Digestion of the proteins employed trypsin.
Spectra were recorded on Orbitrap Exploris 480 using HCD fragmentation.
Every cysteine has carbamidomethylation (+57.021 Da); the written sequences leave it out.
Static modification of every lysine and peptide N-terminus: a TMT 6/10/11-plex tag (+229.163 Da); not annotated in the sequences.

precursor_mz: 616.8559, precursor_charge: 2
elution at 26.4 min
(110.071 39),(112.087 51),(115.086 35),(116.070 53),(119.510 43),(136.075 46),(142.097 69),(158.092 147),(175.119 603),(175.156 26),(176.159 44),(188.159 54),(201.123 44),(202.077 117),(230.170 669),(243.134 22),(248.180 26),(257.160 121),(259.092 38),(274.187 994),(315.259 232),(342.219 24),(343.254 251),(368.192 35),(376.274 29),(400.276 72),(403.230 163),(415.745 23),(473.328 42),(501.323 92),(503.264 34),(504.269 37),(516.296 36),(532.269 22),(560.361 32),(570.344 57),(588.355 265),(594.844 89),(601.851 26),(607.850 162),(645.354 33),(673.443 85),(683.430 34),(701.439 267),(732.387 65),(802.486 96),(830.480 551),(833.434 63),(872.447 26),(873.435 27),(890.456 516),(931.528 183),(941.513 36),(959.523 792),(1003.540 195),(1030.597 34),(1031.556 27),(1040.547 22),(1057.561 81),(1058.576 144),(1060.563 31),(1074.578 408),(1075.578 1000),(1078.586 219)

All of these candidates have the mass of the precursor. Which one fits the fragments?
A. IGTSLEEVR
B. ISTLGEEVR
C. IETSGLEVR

IGTSLEEVR, choice A. Totals of matched b and y ions: 15 for A, 10 for B and 8 for C.

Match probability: 0.99
Peaks accounted for:
175.119 y1
274.187 y2
403.230 y3
532.269 y4
645.354 y5
732.387 y6
833.434 y7
890.456 y8
343.254 b1
400.276 b2
501.323 b3
588.355 b4
701.439 b5
830.480 b6
959.523 b7
158.092 y1-NH3
257.160 y2-NH3
872.447 y8-H2O
873.435 y8-NH3
570.344 b4-H2O
683.430 b5-H2O
941.513 b7-H2O
315.259 a1
473.328 a3
560.361 a4
673.443 a5
802.486 a6
931.528 a7
607.850 parent-H2O^2
201.123 int SL
243.134 int LE
259.092 int EE
112.087 R-NH3 immonium
230.170 intact tag